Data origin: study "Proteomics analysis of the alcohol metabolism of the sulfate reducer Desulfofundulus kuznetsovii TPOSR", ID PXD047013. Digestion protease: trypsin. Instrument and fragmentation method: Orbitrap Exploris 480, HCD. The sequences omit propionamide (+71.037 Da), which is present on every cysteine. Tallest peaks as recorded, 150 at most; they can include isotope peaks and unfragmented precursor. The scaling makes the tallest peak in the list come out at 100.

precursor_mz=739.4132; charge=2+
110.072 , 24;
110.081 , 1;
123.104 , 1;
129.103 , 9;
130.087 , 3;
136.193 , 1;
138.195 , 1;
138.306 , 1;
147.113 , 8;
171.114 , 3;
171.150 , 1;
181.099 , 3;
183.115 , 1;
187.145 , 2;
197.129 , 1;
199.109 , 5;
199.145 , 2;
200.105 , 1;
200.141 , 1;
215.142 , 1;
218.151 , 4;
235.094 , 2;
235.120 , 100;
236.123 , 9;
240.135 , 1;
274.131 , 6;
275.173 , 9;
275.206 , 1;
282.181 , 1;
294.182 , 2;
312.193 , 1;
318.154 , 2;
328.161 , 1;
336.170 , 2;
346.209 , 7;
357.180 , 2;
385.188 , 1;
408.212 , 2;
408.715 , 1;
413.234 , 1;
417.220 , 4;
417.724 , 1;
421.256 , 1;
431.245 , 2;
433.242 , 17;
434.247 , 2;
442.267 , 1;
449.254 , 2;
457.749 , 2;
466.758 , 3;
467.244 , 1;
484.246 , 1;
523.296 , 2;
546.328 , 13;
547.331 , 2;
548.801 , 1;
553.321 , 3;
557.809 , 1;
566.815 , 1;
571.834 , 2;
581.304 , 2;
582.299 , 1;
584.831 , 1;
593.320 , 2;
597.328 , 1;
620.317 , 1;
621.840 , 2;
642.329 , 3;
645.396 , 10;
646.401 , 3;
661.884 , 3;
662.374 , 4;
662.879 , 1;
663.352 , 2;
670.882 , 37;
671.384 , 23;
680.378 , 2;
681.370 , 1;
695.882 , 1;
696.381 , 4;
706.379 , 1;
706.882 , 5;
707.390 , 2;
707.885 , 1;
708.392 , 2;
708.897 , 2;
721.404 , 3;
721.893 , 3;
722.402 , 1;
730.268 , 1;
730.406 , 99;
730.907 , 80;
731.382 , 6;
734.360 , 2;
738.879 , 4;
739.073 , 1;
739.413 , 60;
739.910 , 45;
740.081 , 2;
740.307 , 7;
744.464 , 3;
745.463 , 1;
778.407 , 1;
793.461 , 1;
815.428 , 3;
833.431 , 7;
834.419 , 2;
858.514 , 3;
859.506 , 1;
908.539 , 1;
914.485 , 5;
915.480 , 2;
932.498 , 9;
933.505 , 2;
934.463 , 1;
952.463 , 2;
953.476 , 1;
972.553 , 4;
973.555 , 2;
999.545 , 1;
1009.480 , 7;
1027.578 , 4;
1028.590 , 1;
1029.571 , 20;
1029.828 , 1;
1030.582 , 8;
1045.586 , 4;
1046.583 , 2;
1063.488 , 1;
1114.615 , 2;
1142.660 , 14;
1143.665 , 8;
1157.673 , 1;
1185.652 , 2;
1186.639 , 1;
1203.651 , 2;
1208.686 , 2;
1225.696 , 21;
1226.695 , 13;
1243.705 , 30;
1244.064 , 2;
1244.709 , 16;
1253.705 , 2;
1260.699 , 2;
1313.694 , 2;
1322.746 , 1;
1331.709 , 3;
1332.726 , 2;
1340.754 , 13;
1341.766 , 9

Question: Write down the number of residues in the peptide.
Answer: The peptide has 15 residues.

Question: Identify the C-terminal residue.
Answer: Lysine (K)

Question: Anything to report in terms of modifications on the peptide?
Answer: Modifications to report: none.

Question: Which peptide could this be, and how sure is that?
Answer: HPTIGNNVVISAGAK (99%)

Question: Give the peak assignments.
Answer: 110.072 (Imm-H), 129.103 (y1-18), 130.087 (y1-17), 147.113 (y1), 171.114 (internal-IG), 171.150 (internal-VV-28), 181.099 (internal-PT-18), 187.145 (internal-TI-28), 197.129 (internal-TI-18), 199.109 (internal-PT), 199.145 (internal-VV), 200.105 (internal-AGA), 200.141 (y2-18), 215.142 (internal-TI), 218.151 (y2), 235.120 (b2), 236.123 (b2 M+1), 275.173 (y3), 294.182 (internal-PTI-18), 312.193 (internal-PTI), 318.154 (b3-18), 328.161 (internal-NNV), 336.170 (b3), 346.209 (y4), 385.188 (internal-GNNV), 408.212 (b8-18^2), 408.715 (b8-18^2 M+1), 417.220 (b8^2), 417.724 (b8^2 M+1), 421.256 (a4), 431.245 (b4-18), 433.242 (y5), 434.247 (y5 M+1), 449.254 (b4), 457.749 (b9-18^2), 466.758 (b9^2), 523.296 (b10^2), 546.328 (y6), 547.331 (y6 M+1), 557.809 (b11-18^2), 566.815 (b11^2), 571.834 (y12^2), 593.320 (b12-18^2), 620.317 (b6), 621.840 (b13-18^2), 645.396 (y7), 646.401 (y7 M+1), 661.884 (y14-18^2), 662.374 (y14-17^2), 662.879 (y14-17^2 M+1), 670.882 (y14^2), 671.384 (y14^2 M+1), 730.406 (parent-18^2), 730.907 (parent-18^2 M+1), 734.360 (b7), 739.413 (parent^2), 739.910 (parent^2 M+1), 744.464 (y8), 745.463 (y8 M+1), 815.428 (b8-18), 833.431 (b8), 858.514 (y9), 914.485 (b9-18), 915.480 (b9-18 M+1), 932.498 (b9), 933.505 (b9 M+1), 972.553 (y10), 973.555 (y10 M+1), 1027.578 (b10-18), 1028.590 (b10-18 M+1), 1029.571 (y11), 1030.582 (y11 M+1), 1045.586 (b10), 1046.583 (b10 M+1), 1114.615 (b11-18), 1142.660 (y12), 1143.665 (y12 M+1), 1185.652 (b12-18), 1186.639 (b12-17), 1203.651 (b12), 1225.696 (y13-18), 1226.695 (y13-18 M+1), 1243.705 (y13), 1244.709 (y13 M+1), 1313.694 (b14-18), 1322.746 (y14-18), 1331.709 (b14), 1340.754 (y14), 1341.766 (y14 M+1)

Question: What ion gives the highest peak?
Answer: That's b2 at m/z 235.120, in other words the first 2 residues (HP), charge 1+.